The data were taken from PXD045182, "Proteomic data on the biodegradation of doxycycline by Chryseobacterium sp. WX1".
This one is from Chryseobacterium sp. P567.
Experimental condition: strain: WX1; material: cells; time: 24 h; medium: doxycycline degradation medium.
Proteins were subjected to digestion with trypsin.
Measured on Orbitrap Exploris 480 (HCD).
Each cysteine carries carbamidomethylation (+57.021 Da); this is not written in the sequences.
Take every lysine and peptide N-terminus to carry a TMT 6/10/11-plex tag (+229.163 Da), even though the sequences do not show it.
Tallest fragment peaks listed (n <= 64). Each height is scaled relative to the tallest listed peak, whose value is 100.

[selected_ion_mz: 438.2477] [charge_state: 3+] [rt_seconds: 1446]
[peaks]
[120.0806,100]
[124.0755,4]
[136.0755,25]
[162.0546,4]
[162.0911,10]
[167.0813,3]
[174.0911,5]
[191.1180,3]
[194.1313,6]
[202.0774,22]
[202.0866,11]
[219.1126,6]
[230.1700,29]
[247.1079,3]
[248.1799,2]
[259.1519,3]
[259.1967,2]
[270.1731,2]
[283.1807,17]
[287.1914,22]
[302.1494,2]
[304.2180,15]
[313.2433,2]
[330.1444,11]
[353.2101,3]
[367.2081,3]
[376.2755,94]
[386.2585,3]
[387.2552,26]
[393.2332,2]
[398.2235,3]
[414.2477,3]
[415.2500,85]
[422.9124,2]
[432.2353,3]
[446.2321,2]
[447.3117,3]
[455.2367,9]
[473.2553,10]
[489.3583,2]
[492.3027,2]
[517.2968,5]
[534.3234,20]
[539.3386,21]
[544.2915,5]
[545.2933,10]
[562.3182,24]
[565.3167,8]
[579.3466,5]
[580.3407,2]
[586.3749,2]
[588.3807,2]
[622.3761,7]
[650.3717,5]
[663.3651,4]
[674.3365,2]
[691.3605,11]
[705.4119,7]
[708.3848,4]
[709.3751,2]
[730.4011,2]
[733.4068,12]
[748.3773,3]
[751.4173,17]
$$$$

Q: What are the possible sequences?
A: GQFET(-h2o)YK
ID confidence: high, 90%

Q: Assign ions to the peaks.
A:
120.0806	F immonium
376.2755	y1
415.2500	b2
230.1700	tag ion
387.2552	a2
136.0755	Y immonium
562.3182	b3
287.1914	b1
539.3386	y2
534.3234	a3
751.4173	y4
733.4068	y4-18
691.3605	b4
545.2933	b3-17
622.3761	y3
219.1126	T(-h2o)Y-28 internal
663.3651	a4
247.1079	T(-h2o)Y internal
398.2235	b2-17
367.2081	y4-18^2
270.1731	y2^2
674.3365	b4-17
259.1967	a1

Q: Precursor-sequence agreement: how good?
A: The calculated m/z is 438.2482, so the error is -1.2 ppm.

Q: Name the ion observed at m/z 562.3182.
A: The peak at m/z 562.3182 belongs to b3, i.e. the first 3 residues (GQF), charge 1+.